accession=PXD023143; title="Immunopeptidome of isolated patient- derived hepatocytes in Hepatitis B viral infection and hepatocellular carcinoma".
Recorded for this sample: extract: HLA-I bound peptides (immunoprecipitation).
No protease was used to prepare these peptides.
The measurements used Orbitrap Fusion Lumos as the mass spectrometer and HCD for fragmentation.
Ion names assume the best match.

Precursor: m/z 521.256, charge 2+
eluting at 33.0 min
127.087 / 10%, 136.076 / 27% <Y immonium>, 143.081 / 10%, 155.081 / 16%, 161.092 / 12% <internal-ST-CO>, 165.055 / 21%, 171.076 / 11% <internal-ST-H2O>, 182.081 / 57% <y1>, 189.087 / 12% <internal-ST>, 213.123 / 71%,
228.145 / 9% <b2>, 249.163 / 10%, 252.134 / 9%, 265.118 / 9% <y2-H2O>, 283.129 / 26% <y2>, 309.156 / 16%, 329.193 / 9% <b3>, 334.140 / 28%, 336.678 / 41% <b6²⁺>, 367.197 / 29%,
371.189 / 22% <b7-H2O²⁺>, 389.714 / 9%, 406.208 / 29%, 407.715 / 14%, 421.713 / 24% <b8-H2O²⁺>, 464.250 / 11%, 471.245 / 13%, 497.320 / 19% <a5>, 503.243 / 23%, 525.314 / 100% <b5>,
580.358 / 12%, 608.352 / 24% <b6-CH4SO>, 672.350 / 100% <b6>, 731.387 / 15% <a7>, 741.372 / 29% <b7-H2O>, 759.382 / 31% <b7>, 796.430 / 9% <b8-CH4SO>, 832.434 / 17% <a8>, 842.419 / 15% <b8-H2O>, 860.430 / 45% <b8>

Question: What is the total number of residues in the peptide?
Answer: Its length is 9 residues.

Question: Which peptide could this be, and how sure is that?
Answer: ARTPVM(+15.99)STY (99%)

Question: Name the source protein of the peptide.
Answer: Puromycin-sensitive aminopeptidase (NPEPPS, P55786), residues 236 to 244.